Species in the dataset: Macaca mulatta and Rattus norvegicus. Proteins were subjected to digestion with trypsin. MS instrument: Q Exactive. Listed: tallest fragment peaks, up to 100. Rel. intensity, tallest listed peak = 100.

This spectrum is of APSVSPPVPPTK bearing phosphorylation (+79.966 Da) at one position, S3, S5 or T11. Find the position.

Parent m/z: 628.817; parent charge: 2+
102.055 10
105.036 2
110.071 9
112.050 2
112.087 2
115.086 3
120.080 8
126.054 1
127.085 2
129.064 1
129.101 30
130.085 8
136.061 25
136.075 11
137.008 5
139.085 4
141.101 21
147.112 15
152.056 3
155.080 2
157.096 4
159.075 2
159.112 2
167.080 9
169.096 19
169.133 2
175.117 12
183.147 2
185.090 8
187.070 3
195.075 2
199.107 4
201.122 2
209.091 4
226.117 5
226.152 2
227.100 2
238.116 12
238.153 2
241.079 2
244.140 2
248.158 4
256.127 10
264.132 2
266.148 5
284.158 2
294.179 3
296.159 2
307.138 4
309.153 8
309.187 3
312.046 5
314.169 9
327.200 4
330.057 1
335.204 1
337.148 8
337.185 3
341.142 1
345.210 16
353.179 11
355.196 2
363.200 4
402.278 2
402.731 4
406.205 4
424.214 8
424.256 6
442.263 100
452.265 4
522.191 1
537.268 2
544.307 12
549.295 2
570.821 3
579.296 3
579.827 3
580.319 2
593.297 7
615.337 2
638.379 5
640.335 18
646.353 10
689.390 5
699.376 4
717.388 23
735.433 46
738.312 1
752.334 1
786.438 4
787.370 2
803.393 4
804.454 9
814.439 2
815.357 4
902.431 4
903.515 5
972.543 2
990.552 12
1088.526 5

It is S5, and not S3, that fits b3 at 256.127, b4 at 355.196 and y8 at 902.431. There is a fit between y3 at 345.210, y4 at 442.263 and y7 at 735.433 and S5, and none between y3 at 345.210, y4 at 442.263 and y7 at 735.433 and T11. The modification is located at S5, i.e. APSVS[Phospho]PPVPPTK.

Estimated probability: 99%
Fragment assignments: 129.101 y1-H2O | 130.085 y1-NH3 | 141.101 a2 | 147.112 y1 | 157.096 internal PS-CO | 167.080 internal PS-H2O | 169.096 b2 | 185.090 internal PS | 199.107 internal PT | 238.116 b3-H2O | 248.158 y2 | 256.127 b3 | 266.148 internal PSV-H2O | 284.158 internal PSV | 294.179 internal PPV | 296.159 internal PPT | 327.200 y3-H2O | 337.185 b4-H2O | 345.210 y3 | 355.196 b4 | 402.731 y8-H3PO4^2 | 424.214 b5-H3PO4 | 424.256 y4-H2O | 442.263 y4 | 452.265 y9-H3PO4^2 | 522.191 b5 | 544.307 y11-H3PO4^2 | 579.827 parent-H3PO4^2 | 593.297 y11^2 | 638.379 y6 | 717.388 b8-H3PO4 | 735.433 y7 | 787.370 a8 | 804.454 y8-H3PO4 | 814.439 b9-H3PO4 | 815.357 b8 | 902.431 y8 | 903.515 y9-H3PO4 | 990.552 y10-H3PO4 | 1088.526 y10